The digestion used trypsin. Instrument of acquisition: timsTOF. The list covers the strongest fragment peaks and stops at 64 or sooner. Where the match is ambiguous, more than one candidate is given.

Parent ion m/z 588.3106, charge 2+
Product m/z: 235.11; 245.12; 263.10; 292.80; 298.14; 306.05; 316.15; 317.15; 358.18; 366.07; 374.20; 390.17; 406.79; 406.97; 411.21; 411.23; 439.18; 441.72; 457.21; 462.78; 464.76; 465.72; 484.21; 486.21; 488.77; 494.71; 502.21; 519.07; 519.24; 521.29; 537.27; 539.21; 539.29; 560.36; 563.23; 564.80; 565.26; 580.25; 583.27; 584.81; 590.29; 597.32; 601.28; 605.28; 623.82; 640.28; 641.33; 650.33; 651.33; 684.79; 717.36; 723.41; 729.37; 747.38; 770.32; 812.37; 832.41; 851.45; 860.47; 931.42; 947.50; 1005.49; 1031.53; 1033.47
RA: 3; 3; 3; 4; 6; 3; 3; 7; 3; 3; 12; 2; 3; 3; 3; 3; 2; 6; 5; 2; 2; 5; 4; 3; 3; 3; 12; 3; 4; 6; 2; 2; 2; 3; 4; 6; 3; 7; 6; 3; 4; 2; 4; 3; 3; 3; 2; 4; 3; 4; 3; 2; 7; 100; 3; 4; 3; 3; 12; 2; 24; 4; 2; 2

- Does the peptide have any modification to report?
  No, nothing to report.

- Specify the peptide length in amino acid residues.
  The peptide has 11 residues.

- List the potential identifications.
  DLSIPESSTVK
Reliability: very high

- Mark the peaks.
  298.14 is b(3)-H2O, 316.15 is b(3), 317.15 is y(6)-NH3(2+), 374.20 is y(7)(2+), 411.23 is b(4)-H2O, 502.21 is int(PESST), 521.29 is y(5), 601.28 is int(PESSTV), 650.33 is y(6), 729.37 is y(7)-H2O, 747.38 is y(7), 860.47 is y(8), 947.50 is y(9)